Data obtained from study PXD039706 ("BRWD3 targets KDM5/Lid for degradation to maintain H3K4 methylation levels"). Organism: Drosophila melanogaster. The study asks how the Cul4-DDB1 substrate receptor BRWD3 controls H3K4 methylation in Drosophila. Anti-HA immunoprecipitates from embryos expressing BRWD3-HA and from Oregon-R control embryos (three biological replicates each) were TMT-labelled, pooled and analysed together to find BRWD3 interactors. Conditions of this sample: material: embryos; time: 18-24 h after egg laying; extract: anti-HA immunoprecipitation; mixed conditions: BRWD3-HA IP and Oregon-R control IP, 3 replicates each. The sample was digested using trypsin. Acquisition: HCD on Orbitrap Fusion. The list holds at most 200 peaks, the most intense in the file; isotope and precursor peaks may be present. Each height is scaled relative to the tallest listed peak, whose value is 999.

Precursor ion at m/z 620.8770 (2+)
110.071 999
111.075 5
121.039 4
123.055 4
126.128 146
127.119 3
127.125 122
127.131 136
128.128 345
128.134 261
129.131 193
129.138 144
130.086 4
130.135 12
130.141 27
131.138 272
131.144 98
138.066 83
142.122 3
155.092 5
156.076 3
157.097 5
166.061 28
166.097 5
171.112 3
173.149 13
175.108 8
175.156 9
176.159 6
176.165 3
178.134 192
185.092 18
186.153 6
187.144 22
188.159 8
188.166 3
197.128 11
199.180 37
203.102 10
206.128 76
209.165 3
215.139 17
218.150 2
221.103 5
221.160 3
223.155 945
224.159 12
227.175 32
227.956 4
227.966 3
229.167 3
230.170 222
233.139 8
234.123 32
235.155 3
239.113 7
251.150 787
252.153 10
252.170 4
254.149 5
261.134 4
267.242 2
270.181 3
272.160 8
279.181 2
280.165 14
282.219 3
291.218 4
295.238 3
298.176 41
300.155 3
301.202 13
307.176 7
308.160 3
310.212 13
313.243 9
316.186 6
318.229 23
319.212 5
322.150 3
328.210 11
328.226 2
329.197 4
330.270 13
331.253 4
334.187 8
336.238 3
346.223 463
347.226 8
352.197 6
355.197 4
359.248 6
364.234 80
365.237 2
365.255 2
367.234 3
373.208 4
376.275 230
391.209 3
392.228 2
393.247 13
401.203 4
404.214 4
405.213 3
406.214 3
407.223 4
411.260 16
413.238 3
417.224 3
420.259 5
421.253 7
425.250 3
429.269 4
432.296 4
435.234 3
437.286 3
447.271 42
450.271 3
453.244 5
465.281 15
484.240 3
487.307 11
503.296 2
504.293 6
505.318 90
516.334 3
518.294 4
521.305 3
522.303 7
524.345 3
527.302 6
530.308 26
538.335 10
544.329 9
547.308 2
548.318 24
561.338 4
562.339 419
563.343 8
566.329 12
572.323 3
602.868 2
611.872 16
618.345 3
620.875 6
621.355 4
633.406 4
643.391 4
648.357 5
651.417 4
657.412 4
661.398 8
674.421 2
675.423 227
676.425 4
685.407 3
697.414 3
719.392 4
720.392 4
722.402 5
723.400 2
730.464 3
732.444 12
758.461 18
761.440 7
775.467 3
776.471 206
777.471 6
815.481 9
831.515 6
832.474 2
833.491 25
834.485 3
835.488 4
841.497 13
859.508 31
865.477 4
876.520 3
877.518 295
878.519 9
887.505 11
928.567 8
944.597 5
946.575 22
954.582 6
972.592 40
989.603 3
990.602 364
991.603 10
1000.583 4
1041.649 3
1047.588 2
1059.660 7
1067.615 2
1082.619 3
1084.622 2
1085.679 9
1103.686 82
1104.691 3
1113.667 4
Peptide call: HLLTTLGEK[+229.1629]
Probability: 0.99
Elemental formula: C53[13C]4H98N13[15N]O16
Calculated mass: 1239.7390 Da
Explained intensity: 88%
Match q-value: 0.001
Protein match: Myosin-2 essential light chain (Mlc-c, P54357)
Protein's organism: Drosophila melanogaster
Observed mass: 1239.739 Da
Assignments: [(110.07, "Imm-H"), (223.16, "a2"), (251.15, "b2"), (346.22, "b3-H2O"), (562.34, "y3"), (990.60, "y7"), (128.13, "tag reporter"), (877.52, "y6"), (131.14, "tag reporter"), (128.13, "tag reporter"), (376.28, "y1"), (675.42, "y4"), (230.17, "tag ion"), (776.47, "y5"), (129.13, "tag reporter"), (126.13, "tag reporter"), (129.14, "tag reporter"), (127.13, "tag reporter"), (127.13, "tag reporter"), (131.14, "tag reporter"), (505.32, "y2"), (1103.69, "y8"), (364.23, "b3"), (447.27, "b4-H2O"), (298.18, "internal LTT-H2O"), (972.59, "y7-H2O"), (199.18, "internal LL-CO"), (227.18, "internal LL"), (859.51, "y6-H2O"), (130.14, "tag reporter"), (548.32, "b5-H2O"), (187.14, "internal LT-CO"), (758.46, "y5-H2O"), (185.09, "internal TT-H2O"), (215.14, "internal LT"), (611.87, "precursor-H2O(2+)"), (465.28, "b4"), (566.33, "b5"), (130.14, "tag reporter"), (224.16, "a2 13C"), (487.31, "y2-H2O"), (197.13, "internal LT-H2O"), (252.15, "b2 13C"), (991.60, "y7 13C"), (538.34, "a5"), (203.10, "internal TT"), (1085.68, "y8-H2O"), (544.33, "y3-H2O"), (878.52, "y6 13C"), (563.34, "y3 13C"), (661.40, "b6-H2O"), (233.14, "b2-H2O"), (175.11, "internal TT-CO"), (347.23, "b3-H2O 13C"), (272.16, "internal TLG"), (777.47, "y5 13C"), (620.88, "precursor(2+)"), (316.19, "internal LTT"), (359.25, "y1-NH3"), (254.15, "internal TLG-H2O"), (111.08, "Imm-H 13C"), (401.20, "internal TLGE"), (373.21, "internal TTLG"), (657.41, "y4-H2O"), (865.48, "b8"), (676.43, "y4 13C"), (429.27, "internal LLTT"), (336.24, "a3"), (437.29, "a4"), (300.16, "internal LGE"), (171.11, "internal LG"), (1104.69, "y8 13C"), (127.12, "tag reporter"), (365.24, "b3 13C")]